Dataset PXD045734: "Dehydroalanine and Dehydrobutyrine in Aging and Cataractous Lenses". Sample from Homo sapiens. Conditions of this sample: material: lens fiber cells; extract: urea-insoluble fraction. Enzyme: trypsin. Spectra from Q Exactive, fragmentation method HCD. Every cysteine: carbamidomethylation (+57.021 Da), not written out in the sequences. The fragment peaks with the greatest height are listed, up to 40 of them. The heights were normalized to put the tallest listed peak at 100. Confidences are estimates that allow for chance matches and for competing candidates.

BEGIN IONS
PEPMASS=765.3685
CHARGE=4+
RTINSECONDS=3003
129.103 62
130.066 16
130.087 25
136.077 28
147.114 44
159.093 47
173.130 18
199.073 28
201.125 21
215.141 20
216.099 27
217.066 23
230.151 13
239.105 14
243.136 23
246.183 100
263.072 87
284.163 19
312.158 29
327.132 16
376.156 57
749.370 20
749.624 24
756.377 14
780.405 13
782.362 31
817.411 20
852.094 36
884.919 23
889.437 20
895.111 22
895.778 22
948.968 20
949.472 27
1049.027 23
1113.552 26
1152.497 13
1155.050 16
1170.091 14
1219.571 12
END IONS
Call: M(+15.99)DLESQIESLKEELGSLSRN(+0.98)YEEDVK
How sure: 85%
Explained intensity: 76%; Source protein: Phakinin (BFSP2, Q13515); Position in protein: 221-246; Precursor neutral mass: 3057.445 Da; Order not fixed by the main ion series: M1-D2, S5-Q6, S9-L10, E12-N20, Y21-D24
Annotation: y1 at 147.114; y2 at 246.183; y6 at 782.362; y15²⁺ at 884.919; y16²⁺ at 948.968; y18²⁺ at 1049.027; y19²⁺ at 1113.552; y20²⁺ at 1170.091; y20³⁺ at 780.405; y22³⁺ at 852.094; y23³⁺ at 895.111; b2 at 263.072; b3 at 376.156; y1-H2O at 129.103; y1-NH3 at 130.087; b2-CH4SO at 199.073; b3-CH4SO at 312.158; prec-CH4SO⁴⁺ at 749.370; internal-SL-CO at 173.130; internal-SL at 201.125; internal-LE-CO at 215.141; internal-SQ at 216.099; internal-LE at 243.136; immonium Y at 136.077; prec-CH4SO⁴⁺+i at 749.624; y16²⁺+i at 949.472